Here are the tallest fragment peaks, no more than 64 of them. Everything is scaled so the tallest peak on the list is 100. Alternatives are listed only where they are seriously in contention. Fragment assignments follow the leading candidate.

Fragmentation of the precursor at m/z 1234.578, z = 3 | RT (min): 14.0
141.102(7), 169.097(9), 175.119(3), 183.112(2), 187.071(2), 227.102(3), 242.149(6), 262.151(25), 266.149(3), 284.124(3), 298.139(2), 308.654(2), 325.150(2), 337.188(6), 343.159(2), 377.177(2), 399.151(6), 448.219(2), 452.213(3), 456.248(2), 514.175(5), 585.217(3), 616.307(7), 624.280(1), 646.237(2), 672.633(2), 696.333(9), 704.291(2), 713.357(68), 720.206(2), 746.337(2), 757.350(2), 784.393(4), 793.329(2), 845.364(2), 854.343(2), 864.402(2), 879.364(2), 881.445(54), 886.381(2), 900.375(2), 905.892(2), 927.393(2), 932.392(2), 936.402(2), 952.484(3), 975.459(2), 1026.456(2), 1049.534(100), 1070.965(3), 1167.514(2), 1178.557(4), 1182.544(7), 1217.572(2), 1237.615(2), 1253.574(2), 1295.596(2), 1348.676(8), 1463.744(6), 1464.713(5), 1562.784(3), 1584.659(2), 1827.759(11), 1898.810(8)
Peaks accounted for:
* 175.12 = y1
* 262.15 = y2
* 377.18 = y3
* 448.22 = y4
* 616.31 = y6
* 308.65 = y6^2+
* 713.36 = y7
* 784.39 = y8
* 881.45 = y9
* 952.48 = y10
* 1049.53 = y11
* 1348.68 = y14
* 1562.78 = y16
* 169.10 = b2
* 298.14 = b3
* 585.22 = b6
* 845.36 = b8
* 932.39 = b9
* 1182.54 = b11
* 1253.57 = b12
* 1584.66 = b15
* 1827.76 = b18
* 1898.81 = b19
* 696.33 = y7-NH3
* 141.10 = a2
* 187.07 = int. EG
* 227.10 = int. PE
* 242.15 = int. LQ
* 266.15 = int. PAP
* 284.12 = int. PEG
* 337.19 = int. PAPA
* 343.16 = int. QVD
* 399.15 = int. PEGD
* 452.21 = int. PPAAD
* 456.25 = int. LQVD
* 514.18 = int. PEGDD
Top hit: APEGDDFLSLHAESDGEGALQVDLGEPAPAPPAADSR (99%)
Modified residues: none
Calculated monoisotopic mass: 3700.7129 Da
Matched intensity: 86%
Bond coverage: 22 of 36

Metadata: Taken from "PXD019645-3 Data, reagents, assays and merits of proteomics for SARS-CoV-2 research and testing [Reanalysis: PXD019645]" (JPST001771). Recorded for this sample: material: cells. Peptides were generated by digestion with trypsin. Mass spectrometer used: Orbitrap Fusion Lumos.